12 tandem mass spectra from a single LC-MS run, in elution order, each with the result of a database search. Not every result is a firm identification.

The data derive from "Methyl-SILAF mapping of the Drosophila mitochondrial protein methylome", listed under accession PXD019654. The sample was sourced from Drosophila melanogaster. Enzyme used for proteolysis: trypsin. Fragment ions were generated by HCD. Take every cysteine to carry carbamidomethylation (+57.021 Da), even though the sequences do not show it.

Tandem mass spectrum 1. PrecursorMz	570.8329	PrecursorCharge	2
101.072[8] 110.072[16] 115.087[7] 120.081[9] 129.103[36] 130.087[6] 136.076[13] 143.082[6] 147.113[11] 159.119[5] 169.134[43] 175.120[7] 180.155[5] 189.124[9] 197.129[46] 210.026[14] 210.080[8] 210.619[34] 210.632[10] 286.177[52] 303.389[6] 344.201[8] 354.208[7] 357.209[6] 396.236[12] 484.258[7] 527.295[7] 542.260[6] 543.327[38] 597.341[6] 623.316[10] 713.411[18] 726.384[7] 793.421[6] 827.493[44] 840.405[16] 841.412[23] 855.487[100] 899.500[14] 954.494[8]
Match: AAPRPPPPAPVA
Chance of being right: 0.99
Theoretical neutral mass: 1139.6451 Da
Intensity explained: 34%
Peak identities:
101.072[8](n/a) 110.072[16](n/a) 115.087[7](a2) 120.081[9](n/a) 129.103[36](n/a) 130.087[6](n/a) 136.076[13](n/a) 143.082[6](b2) 147.113[11](n/a) 159.119[5](n/a) 169.134[43](n/a) 175.120[7](n/a) 180.155[5](n/a) 189.124[9](y2) 197.129[46](n/a) 210.026[14](n/a) 210.080[8](n/a) 210.619[34](n/a) 210.632[10](n/a) 286.177[52](y3) 303.389[6](n/a) 344.201[8](b7++) 354.208[7](n/a) 357.209[6](n/a) 396.236[12](b4) 484.258[7](n/a) 527.295[7](n/a) 542.260[6](n/a) 543.327[38](n/a) 597.341[6](n/a) 623.316[10](n/a) 713.411[18](n/a) 726.384[7](n/a) 793.421[6](n/a) 827.493[44](a9) 840.405[16](n/a) 841.412[23](n/a) 855.487[100](b9) 899.500[14](n/a) 954.494[8](n/a)

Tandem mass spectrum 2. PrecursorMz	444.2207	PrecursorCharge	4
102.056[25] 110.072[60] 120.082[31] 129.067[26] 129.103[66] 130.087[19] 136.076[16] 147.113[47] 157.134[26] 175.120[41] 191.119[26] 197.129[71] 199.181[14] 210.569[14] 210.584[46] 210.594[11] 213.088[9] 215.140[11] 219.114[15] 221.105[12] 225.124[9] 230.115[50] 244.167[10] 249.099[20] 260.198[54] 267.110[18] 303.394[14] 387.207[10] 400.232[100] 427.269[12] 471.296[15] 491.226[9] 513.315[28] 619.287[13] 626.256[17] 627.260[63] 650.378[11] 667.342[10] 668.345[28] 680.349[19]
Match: EIEHQVEEEHLPQR via the M+1 peak
Chance of being right: 0.85
Theoretical neutral mass: 1771.8489 Da
Intensity explained: 28%
Peak identities:
102.056[25](a1) 110.072[60](imm(H)) 120.082[31](n/a) 129.067[26](n/a) 129.103[66](n/a) 130.087[19](n/a) 136.076[16](n/a) 147.113[47](n/a) 157.134[26](n/a) 175.120[41](y1) 191.119[26](n/a) 197.129[71](n/a) 199.181[14](n/a) 210.569[14](n/a) 210.584[46](n/a) 210.594[11](n/a) 213.088[9](n/a) 215.140[11](a2) 219.114[15](n/a) 221.105[12](n/a) 225.124[9](b2-H2O) 230.115[50](n/a) 244.167[10](n/a) 249.099[20](n/a) 260.198[54](n/a) 267.110[18](n/a) 303.394[14](n/a) 387.207[10](n/a) 400.232[100](y3) 427.269[12](n/a) 471.296[15](n/a) 491.226[9](b4-H2O) 513.315[28](y4) 619.287[13](b5-H2O) 626.256[17](n/a) 627.260[63](n/a) 650.378[11](y5) 667.342[10](n/a) 668.345[28](n/a) 680.349[19](n/a)

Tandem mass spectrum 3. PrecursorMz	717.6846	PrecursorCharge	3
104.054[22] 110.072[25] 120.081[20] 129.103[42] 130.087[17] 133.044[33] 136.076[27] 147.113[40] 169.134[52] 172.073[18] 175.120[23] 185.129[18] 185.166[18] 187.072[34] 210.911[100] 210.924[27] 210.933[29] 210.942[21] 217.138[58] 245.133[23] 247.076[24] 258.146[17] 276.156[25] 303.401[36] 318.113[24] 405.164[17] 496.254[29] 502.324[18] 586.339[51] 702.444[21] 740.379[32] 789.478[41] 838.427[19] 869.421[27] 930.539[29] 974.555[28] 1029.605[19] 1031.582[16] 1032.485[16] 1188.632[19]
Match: GELGCASICNGGGGASSILIEK via the M+1 peak
Chance of being right: 0.85
Theoretical neutral mass: 2149.0144 Da
Intensity explained: 30%
Peak identities:
104.054[22](n/a) 110.072[25](n/a) 120.081[20](n/a) 129.103[42](y1-H2O) 130.087[17](y1-NH3) 133.044[33](imm(C(cam))) 136.076[27](n/a) 147.113[40](y1) 169.134[52](n/a) 172.073[18](internal-GGG) 175.120[23](n/a) 185.129[18](n/a) 185.166[18](n/a) 187.072[34](b2) 210.911[100](n/a) 210.924[27](n/a) 210.933[29](n/a) 210.942[21](n/a) 217.138[58](n/a) 245.133[23](n/a) 247.076[24](n/a) 258.146[17](y2-H2O) 276.156[25](y2) 303.401[36](n/a) 318.113[24](n/a) 405.164[17](n/a) 496.254[29](n/a) 502.324[18](y4) 586.339[51](n/a) 702.444[21](y6) 740.379[32](n/a) 789.478[41](y7) 838.427[19](n/a) 869.421[27](n/a) 930.539[29](n/a) 974.555[28](y10) 1029.605[19](n/a) 1031.582[16](y11) 1032.485[16](n/a) 1188.632[19](n/a)

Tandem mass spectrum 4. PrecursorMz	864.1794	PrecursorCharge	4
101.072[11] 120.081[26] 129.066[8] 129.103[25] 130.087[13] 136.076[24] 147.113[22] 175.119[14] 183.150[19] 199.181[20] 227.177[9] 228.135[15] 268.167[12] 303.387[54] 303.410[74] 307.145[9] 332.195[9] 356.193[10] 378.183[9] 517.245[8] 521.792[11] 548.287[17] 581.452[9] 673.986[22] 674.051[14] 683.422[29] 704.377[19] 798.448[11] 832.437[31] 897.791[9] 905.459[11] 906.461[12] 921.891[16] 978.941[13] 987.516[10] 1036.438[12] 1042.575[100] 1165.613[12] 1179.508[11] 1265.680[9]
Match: GKGGSMHM[Oxidation]YAPNFYGGNGIVGAQVPLGAGVGLACK via the M+2 peak
Chance of being right: 0.45
Alternatives: GKGGSM[Oxidation]HMYAPNFYGGNGIVGAQVPLGAGVGLACK via the M+2 peak (0.40)
Same sequence; the site is what is uncertain.
Peak identities, assuming the first:
101.072[11](imm(Q)) 120.081[26](imm(F)) 129.066[8](internal-GA) 129.103[25](y1-H2O) 130.087[13](y1-NH3) 136.076[24](imm(Y)) 147.113[22](y1) 175.119[14](n/a) 183.150[19](n/a) 199.181[20](n/a) 227.177[9](n/a) 228.135[15](internal-QV) 268.167[12](internal-PLG) 303.387[54](n/a) 303.410[74](n/a) 307.145[9](y2) 332.195[9](n/a) 356.193[10](internal-VGAQ) 378.183[9](y3) 517.245[8](n/a) 521.792[11](y11++) 548.287[17](y5) 581.452[9](n/a) 673.986[22](n/a) 674.051[14](n/a) 683.422[29](n/a) 704.377[19](y7) 798.448[11](n/a) 832.437[31](y9) 897.791[9](n/a) 905.459[11](n/a) 906.461[12](n/a) 921.891[16](b18++) 978.941[13](n/a) 987.516[10](n/a) 1036.438[12](b10) 1042.575[100](y11) 1165.613[12](n/a) 1179.508[11](n/a) 1265.680[9](n/a)

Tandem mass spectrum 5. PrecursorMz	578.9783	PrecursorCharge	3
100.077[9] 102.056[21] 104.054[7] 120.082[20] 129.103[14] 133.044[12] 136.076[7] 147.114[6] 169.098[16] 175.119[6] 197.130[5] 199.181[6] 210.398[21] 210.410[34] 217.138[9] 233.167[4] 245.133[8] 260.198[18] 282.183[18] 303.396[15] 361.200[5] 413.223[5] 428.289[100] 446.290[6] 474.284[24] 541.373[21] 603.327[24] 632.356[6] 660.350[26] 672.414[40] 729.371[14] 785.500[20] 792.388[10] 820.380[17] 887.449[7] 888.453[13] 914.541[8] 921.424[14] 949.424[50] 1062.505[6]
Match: RFGLEGCEIMIPALK via the M+1 peak
Chance of being right: 0.99
Theoretical neutral mass: 1732.9004 Da
Intensity explained: 79%
Peak identities:
100.077[9](n/a) 102.056[21](imm(E)) 104.054[7](imm(M)) 120.082[20](imm(F)) 129.103[14](y1-H2O) 133.044[12](imm(C(cam))) 136.076[7](n/a) 147.114[6](y1) 169.098[16](internal-PA) 175.119[6](n/a) 197.130[5](n/a) 199.181[6](n/a) 210.398[21](n/a) 210.410[34](n/a) 217.138[9](internal-IM-CO) 233.167[4](n/a) 245.133[8](internal-IM) 260.198[18](y2) 282.183[18](internal-IPA) 303.396[15](n/a) 361.200[5](b3) 413.223[5](internal-MIPA) 428.289[100](y4) 446.290[6](a4) 474.284[24](b4) 541.373[21](y5) 603.327[24](b5) 632.356[6](a6) 660.350[26](b6) 672.414[40](y6) 729.371[14](n/a) 785.500[20](y7) 792.388[10](a7) 820.380[17](b7) 887.449[7](n/a) 888.453[13](n/a) 914.541[8](y8) 921.424[14](a8) 949.424[50](b8) 1062.505[6](b9)

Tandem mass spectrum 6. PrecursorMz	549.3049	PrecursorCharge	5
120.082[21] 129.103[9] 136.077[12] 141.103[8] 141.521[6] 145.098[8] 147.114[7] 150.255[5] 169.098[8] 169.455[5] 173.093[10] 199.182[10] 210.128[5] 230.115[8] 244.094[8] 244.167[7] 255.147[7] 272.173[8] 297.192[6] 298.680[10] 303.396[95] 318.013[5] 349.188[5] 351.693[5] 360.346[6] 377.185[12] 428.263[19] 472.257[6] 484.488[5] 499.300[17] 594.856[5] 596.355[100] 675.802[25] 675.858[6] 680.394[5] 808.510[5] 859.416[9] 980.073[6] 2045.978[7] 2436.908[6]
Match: TAGFIGADQLGDSLKGSDVVVIPAGVPR via the M+3 peak
Chance of being right: 0.90
Theoretical neutral mass: 2738.4603 Da
Intensity explained: 50%
Peak identities:
120.082[21](imm(F)) 129.103[9](n/a) 136.077[12](n/a) 141.103[8](internal-PA-CO) 141.521[6](n/a) 145.098[8](a2) 147.114[7](n/a) 150.255[5](n/a) 169.098[8](internal-PA) 169.455[5](n/a) 173.093[10](b2) 199.182[10](n/a) 210.128[5](n/a) 230.115[8](b3) 244.094[8](internal-DQ) 244.167[7](n/a) 255.147[7](y2-NH3) 272.173[8](y2) 297.192[6](n/a) 298.680[10](y6++) 303.396[95](n/a) 318.013[5](n/a) 349.188[5](a4) 351.693[5](n/a) 360.346[6](n/a) 377.185[12](b4) 428.263[19](y4) 472.257[6](b5-H2O) 484.488[5](n/a) 499.300[17](y5) 594.856[5](n/a) 596.355[100](y6) 675.802[25](n/a) 675.858[6](n/a) 680.394[5](n/a) 808.510[5](y8) 859.416[9](n/a) 980.073[6](n/a) 2045.978[7](n/a) 2436.908[6](n/a)

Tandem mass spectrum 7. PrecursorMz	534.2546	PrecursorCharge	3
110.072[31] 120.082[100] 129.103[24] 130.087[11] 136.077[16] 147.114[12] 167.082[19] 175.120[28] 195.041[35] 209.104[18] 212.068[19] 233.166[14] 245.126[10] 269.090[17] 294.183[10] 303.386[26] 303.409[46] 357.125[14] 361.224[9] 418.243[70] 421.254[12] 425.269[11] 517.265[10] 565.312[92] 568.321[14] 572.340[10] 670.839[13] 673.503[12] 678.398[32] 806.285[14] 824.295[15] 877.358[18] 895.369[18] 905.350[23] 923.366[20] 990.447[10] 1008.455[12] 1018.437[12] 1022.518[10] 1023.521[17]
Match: EMNYYTVLFGVSR, carrying a sodium ion in place of a proton (+21.982 Da) at an undetermined site
Chance of being right: 0.90
Peak identities:
110.072[31](n/a) 120.082[100](imm(F)) 129.103[24](n/a) 130.087[11](n/a) 136.077[16](imm(Y)) 147.114[12](n/a) 167.082[19](n/a) 175.120[28](y1) 195.041[35](n/a) 209.104[18](n/a) 212.068[19](n/a) 233.166[14](n/a) 245.126[10](y2-NH3) 269.090[17](n/a) 294.183[10](n/a) 303.386[26](n/a) 303.409[46](n/a) 357.125[14](n/a) 361.224[9](y3) 418.243[70](y4) 421.254[12](n/a) 425.269[11](n/a) 517.265[10](n/a) 565.312[92](y5) 568.321[14](n/a) 572.340[10](n/a) 670.839[13](n/a) 673.503[12](n/a) 678.398[32](y6) 806.285[14](b6-H2O) 824.295[15](b6) 877.358[18](n/a) 895.369[18](a7) 905.350[23](b7-H2O) 923.366[20](b7) 990.447[10](n/a) 1008.455[12](n/a) 1018.437[12](b8-H2O) 1022.518[10](n/a) 1023.521[17](n/a)

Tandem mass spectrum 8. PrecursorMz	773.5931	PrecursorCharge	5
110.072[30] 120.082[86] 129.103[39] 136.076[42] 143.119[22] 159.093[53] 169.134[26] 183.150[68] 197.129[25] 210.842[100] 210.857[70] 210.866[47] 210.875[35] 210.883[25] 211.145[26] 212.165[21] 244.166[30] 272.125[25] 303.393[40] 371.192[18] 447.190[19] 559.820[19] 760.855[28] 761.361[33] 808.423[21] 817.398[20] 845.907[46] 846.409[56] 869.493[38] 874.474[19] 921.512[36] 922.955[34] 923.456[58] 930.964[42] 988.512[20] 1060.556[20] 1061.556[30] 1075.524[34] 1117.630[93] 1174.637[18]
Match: YIHKLDVPSFDWPIASFPEYRYPLDENVAHNK via the M+3 peak
Chance of being right: 0.60
Peak identities:
110.072[30](imm(H)) 120.082[86](imm(F)) 129.103[39](y1-H2O) 136.076[42](imm(Y)) 143.119[22](n/a) 159.093[53](imm(W)) 169.134[26](n/a) 183.150[68](n/a) 197.129[25](n/a) 210.842[100](n/a) 210.857[70](n/a) 210.866[47](n/a) 210.875[35](n/a) 210.883[25](n/a) 211.145[26](n/a) 212.165[21](n/a) 244.166[30](n/a) 272.125[25](n/a) 303.393[40](n/a) 371.192[18](n/a) 447.190[19](internal-PSFD) 559.820[19](n/a) 760.855[28](n/a) 761.361[33](n/a) 808.423[21](n/a) 817.398[20](n/a) 845.907[46](n/a) 846.409[56](n/a) 869.493[38](b7) 874.474[19](n/a) 921.512[36](n/a) 922.955[34](y15++) 923.456[58](y15++ 13C) 930.964[42](n/a) 988.512[20](n/a) 1060.556[20](n/a) 1061.556[30](n/a) 1075.524[34](y18++) 1117.630[93](n/a) 1174.637[18](n/a)

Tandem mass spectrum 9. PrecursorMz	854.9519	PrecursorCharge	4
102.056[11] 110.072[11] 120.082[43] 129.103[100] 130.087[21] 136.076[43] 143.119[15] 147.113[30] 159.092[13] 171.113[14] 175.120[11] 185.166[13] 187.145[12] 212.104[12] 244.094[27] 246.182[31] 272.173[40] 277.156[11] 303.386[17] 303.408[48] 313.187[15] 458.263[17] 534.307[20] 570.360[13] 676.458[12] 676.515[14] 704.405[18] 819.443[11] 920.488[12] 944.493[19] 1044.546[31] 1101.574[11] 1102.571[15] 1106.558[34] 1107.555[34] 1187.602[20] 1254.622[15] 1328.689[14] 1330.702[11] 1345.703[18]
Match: AKGVTIMNEVGLDPGIDHLLALECIHEVQDK via the M+2 peak
Chance of being right: 0.55
Peak identities:
102.056[11](imm(E)) 110.072[11](imm(H)) 120.082[43](n/a) 129.103[100](y1-H2O) 130.087[21](y1-NH3) 136.076[43](n/a) 143.119[15](n/a) 147.113[30](y1) 159.092[13](n/a) 171.113[14](n/a) 175.120[11](n/a) 185.166[13](n/a) 187.145[12](n/a) 212.104[12](n/a) 244.094[27](n/a) 246.182[31](n/a) 272.173[40](n/a) 277.156[11](n/a) 303.386[17](n/a) 303.408[48](n/a) 313.187[15](n/a) 458.263[17](n/a) 534.307[20](n/a) 570.360[13](b6) 676.458[12](n/a) 676.515[14](n/a) 704.405[18](n/a) 819.443[11](n/a) 920.488[12](n/a) 944.493[19](b9) 1044.546[31](n/a) 1101.574[11](n/a) 1102.571[15](n/a) 1106.558[34](n/a) 1107.555[34](n/a) 1187.602[20](n/a) 1254.622[15](n/a) 1328.689[14](b13) 1330.702[11](b25++) 1345.703[18](n/a)

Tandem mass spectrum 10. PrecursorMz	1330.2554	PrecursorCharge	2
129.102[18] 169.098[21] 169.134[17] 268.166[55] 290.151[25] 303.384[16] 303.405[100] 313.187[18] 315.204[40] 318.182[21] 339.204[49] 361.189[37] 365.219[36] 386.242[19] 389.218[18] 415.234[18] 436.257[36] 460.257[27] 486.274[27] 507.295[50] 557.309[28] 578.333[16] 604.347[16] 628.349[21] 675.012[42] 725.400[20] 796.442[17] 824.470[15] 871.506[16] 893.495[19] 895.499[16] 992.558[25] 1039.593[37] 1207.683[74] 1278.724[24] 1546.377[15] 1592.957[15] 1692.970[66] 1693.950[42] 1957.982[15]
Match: VAFAAPAPVAAPLGFAPAPAPVAFAAPAK via the M+1 peak
Chance of being right: 0.99
Theoretical neutral mass: 2657.4734 Da
Intensity explained: 63%
Peak identities:
129.102[18](y1-H2O) 169.098[21](n/a) 169.134[17](n/a) 268.166[55](internal-APV) 290.151[25](internal-AFA) 303.384[16](n/a) 303.405[100](n/a) 313.187[18](n/a) 315.204[40](y3) 318.182[21](b3) 339.204[49](internal-APVA) 361.189[37](internal-AFAA) 365.219[36](internal-PAPV) 386.242[19](y4) 389.218[18](b4) 415.234[18](internal-PLGF) 436.257[36](internal-PAPVA) 460.257[27](b5) 486.274[27](internal-PLGFA) 507.295[50](internal-PAPVAA) 557.309[28](b6) 578.333[16](n/a) 604.347[16](y6) 628.349[21](b7) 675.012[42](n/a) 725.400[20](b8) 796.442[17](n/a) 824.470[15](b9) 871.506[16](y9) 893.495[19](n/a) 895.499[16](b10) 992.558[25](n/a) 1039.593[37](y11) 1207.683[74](y13) 1278.724[24](y14) 1546.377[15](n/a) 1592.957[15](n/a) 1692.970[66](n/a) 1693.950[42](n/a) 1957.982[15](n/a)

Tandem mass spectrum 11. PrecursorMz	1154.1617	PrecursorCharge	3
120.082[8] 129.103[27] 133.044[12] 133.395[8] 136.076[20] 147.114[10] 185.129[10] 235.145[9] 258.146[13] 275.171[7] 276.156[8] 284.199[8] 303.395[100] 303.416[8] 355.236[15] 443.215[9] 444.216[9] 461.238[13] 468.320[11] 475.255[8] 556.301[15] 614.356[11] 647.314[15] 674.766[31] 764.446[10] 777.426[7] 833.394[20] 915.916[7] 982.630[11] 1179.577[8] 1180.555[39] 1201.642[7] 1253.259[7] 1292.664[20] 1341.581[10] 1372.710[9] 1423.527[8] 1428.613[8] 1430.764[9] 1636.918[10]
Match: SKLDGLYECILCACCSTSCPSYWWNAEK via the M+2 peak
Chance of being right: 0.90
Theoretical neutral mass: 3457.4546 Da
Intensity explained: 40%
Peak identities:
120.082[8](n/a) 129.103[27](y1-H2O) 133.044[12](imm(C(cam))) 133.395[8](n/a) 136.076[20](imm(Y)) 147.114[10](y1) 185.129[10](n/a) 235.145[9](n/a) 258.146[13](y2-H2O) 275.171[7](n/a) 276.156[8](y2) 284.199[8](n/a) 303.395[100](n/a) 303.416[8](n/a) 355.236[15](n/a) 443.215[9](n/a) 444.216[9](y4-NH3) 461.238[13](y4) 468.320[11](n/a) 475.255[8](n/a) 556.301[15](n/a) 614.356[11](b6) 647.314[15](y5) 674.766[31](n/a) 764.446[10](n/a) 777.426[7](b7) 833.394[20](y6) 915.916[7](n/a) 982.630[11](n/a) 1179.577[8](b10) 1180.555[39](y9) 1201.642[7](n/a) 1253.259[7](n/a) 1292.664[20](b11) 1341.581[10](n/a) 1372.710[9](n/a) 1423.527[8](n/a) 1428.613[8](n/a) 1430.764[9](n/a) 1636.918[10](n/a)

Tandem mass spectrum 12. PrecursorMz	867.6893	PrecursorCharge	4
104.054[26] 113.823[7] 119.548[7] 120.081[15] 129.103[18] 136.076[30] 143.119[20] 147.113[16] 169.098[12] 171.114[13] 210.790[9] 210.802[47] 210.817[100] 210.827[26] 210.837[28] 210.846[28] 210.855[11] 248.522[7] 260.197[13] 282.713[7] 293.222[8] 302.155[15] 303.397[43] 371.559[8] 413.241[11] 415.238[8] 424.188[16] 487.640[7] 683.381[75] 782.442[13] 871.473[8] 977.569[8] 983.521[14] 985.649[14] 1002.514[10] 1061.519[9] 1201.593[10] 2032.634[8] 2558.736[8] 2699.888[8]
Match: AVMLGAQSLMLGYADVVVAGGMESMSNVPYYLK via the M+3 peak
Chance of being right: 0.90
Theoretical neutral mass: 3463.6900 Da
Intensity explained: 43%
Peak identities:
104.054[26](imm(M)) 113.823[7](n/a) 119.548[7](n/a) 120.081[15](n/a) 129.103[18](y1-H2O) 136.076[30](imm(Y)) 143.119[20](a2) 147.113[16](y1) 169.098[12](n/a) 171.114[13](b2) 210.790[9](n/a) 210.802[47](n/a) 210.817[100](n/a) 210.827[26](n/a) 210.837[28](n/a) 210.846[28](n/a) 210.855[11](n/a) 248.522[7](n/a) 260.197[13](y2) 282.713[7](n/a) 293.222[8](n/a) 302.155[15](b3) 303.397[43](n/a) 371.559[8](n/a) 413.241[11](internal-DVVV) 415.238[8](b4) 424.188[16](internal-PYY) 487.640[7](n/a) 683.381[75](y5) 782.442[13](y6) 871.473[8](b9) 977.569[8](n/a) 983.521[14](y8) 985.649[14](n/a) 1002.514[10](b10) 1061.519[9](n/a) 1201.593[10](y10) 2032.634[8](n/a) 2558.736[8](n/a) 2699.888[8](n/a)